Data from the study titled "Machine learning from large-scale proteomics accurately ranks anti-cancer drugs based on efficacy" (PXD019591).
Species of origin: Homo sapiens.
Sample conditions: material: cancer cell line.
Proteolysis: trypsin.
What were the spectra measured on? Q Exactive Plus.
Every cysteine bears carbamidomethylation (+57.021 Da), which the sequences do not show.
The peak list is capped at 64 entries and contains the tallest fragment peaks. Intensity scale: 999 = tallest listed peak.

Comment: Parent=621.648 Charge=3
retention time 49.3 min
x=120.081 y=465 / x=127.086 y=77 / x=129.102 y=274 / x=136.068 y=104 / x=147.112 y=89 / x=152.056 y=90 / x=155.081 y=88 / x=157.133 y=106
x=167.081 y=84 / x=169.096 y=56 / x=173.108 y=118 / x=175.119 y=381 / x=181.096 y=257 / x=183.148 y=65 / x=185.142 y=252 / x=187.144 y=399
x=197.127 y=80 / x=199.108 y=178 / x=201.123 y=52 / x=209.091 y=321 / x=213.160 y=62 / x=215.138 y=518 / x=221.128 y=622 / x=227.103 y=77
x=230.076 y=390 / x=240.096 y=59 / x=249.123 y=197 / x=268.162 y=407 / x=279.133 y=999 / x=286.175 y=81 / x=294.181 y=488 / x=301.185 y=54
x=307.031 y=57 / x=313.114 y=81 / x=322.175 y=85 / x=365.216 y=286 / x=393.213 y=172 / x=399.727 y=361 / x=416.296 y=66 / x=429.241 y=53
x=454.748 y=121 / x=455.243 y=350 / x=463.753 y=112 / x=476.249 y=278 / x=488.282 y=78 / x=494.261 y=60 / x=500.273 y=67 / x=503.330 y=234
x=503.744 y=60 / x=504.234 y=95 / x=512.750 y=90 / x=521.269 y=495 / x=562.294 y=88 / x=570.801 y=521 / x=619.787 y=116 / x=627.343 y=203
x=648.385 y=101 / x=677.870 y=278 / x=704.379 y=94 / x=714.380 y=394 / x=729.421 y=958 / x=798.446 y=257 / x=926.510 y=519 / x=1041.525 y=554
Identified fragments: y6 = 729.421, y9-H3PO4 = 1041.525, y10-H3PO4++ = 570.801, y8-H3PO4 = 926.510, int TL = 215.138, y9-H3PO4++ = 521.269, int TL-CO = 187.144, y1 = 175.119, y7-H3PO4++ = 399.727, b2-H2O = 209.091, y6++ = 365.216, y12-H3PO4++ = 677.870, y7-H3PO4 = 798.446, y4 = 503.330, y11-H3PO4++ = 627.343, a2 = 199.108, b4-H2O = 393.213, y10++ = 619.787, y8-H3PO4++ = 463.753, y8-NH3++ = 504.234, y8++ = 512.750, b3-H2O = 322.175, int LAT = 286.175, int TL-H2O = 197.127, b2 = 227.103, y3 = 416.296, int LV = 213.160, b5-H2O = 494.261, y8-H2O++ = 503.744, int SL = 201.123
Leading candidate: EPLATLVDQS(+79.97)PESLKR, probability 99%
Bonds covered: 7 of 15
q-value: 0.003
Source protein: Putative Polycomb group protein ASXL2 (ASXL2, Q76L83)
Protein's organism: Homo sapiens
Observed mass: 1861.922 Da
Stretches of unproven order: E1-P2, L3-L6, V7-D8, Q9-S10, P11-E12, L14-K15